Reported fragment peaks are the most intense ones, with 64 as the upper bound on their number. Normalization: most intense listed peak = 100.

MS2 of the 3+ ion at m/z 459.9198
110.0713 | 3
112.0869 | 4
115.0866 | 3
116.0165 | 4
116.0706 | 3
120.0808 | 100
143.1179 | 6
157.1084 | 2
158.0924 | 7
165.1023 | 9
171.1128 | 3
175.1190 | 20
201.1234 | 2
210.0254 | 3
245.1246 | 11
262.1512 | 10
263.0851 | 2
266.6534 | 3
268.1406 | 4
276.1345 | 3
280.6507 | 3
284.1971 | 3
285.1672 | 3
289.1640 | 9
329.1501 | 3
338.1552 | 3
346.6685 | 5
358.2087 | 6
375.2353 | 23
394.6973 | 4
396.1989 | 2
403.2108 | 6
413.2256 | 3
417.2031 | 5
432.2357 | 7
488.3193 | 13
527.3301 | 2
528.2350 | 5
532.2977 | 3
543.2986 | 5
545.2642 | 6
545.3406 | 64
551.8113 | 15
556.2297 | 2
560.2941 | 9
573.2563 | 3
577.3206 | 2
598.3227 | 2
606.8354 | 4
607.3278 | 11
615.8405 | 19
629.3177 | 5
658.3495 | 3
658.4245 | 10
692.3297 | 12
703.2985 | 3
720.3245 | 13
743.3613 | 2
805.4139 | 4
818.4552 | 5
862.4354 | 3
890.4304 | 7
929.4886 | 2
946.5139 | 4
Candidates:
  FQRQC(cam)LGLLSR (confidence 99%)
Mods: carbamidomethylation on C5 | Calculated monoisotopic mass: 1376.7347 Da | Matched intensity: 81% | Backbone bonds with an ion: 10 of 10 | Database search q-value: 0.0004 | Protein match: MKIAA0225 protein (Nup205, Q6ZQG1) | Protein positions: 1770-1780 | Protein's organism: Mus musculus | Precursor neutral mass: 1376.738 Da | Residues whose order the peaks leave open: none
Fragment annotation:
y1 +R 175.12
y2 +S 262.15
y3 +L 375.24
y4 +L 488.32
y5 +G 545.34
y6 +L 658.42
y7 +C(cam) 818.46
y8 +Q 946.51
y9(2+) +R 551.81
y10(2+) +Q 615.84
b2 +FQ 276.13
b3 +R 432.24
b4 +Q 560.29
b4(2+) 280.65
b5 +C(cam) 720.32
b7 +LG 890.43
y1-H2O 157.11
y1-NH3 158.09
y2-NH3 245.12
y3-NH3 358.21
y5-H2O 527.33
y8-NH3 929.49
y9-NH3(2+) 543.30
y10-H2O(2+) 606.84
y10-NH3(2+) 607.33
b5-NH3 703.30
a4 532.30
a5 692.33
a7 862.44
int(LG-CO) 143.12
int(LG) 171.11
int(LS) 201.12
int(LGL) 284.20
int(QR) 285.17
int(QRQ) 413.23
int(QRQC(cam)) 573.26
imm R-NH3 112.09
imm F 120.08

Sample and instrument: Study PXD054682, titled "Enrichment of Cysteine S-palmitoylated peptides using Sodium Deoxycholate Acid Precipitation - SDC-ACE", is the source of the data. The study covers Acyrthosiphon pisum and Mus musculus. Sample details: material: tissue membrane protein fraction (pooled TMT mix of six tissues); tmt channels: kidney, heart, brain, liver, brown adipose tissue, white adipose tissue (2 replicates each), tissue mixture; extract: SDC-ACE enriched de-palmitoylated peptides; method: TMTpro labelling, high pH RP fractionation, Orbitrap Exploris 480, HCD; fraction: high pH fraction 05. Digestion enzyme: trypsin. The method of fragmentation was HCD.